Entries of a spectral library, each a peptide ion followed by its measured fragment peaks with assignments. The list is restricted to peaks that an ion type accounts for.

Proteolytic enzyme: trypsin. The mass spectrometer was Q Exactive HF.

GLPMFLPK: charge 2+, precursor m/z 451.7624
70.07|80 <Imm-P>
84.08|19 <Imm-K-NH3>
86.10|100 <Imm-L/I>
104.05|4 <Imm-M>
120.08|13 <Imm-F>
129.10|19 <y1-H2O+>
130.09|10 <y1-NH3+>
143.12|75 <a2+>
147.11|18 <y1+>
153.10|12 <b2-H2O+>
171.11|10 <b2+>
201.11|21 <int. PM-CO>
211.14|1 <int. LP>
226.15|9 <y2-H2O+>
229.10|25 <int. PM>
244.17|51 <y2+>
261.16|1 <int. FL>
279.12|3 <int. MF>
357.25|5 <y3+>
366.71|14 <y6++>
376.17|33 <int. PMF>
489.25|7 <int. LPMF>
504.32|8 <y4+>
635.36|9 <y5+>
732.41|4 <y6+>
ID confidence: very high, 99%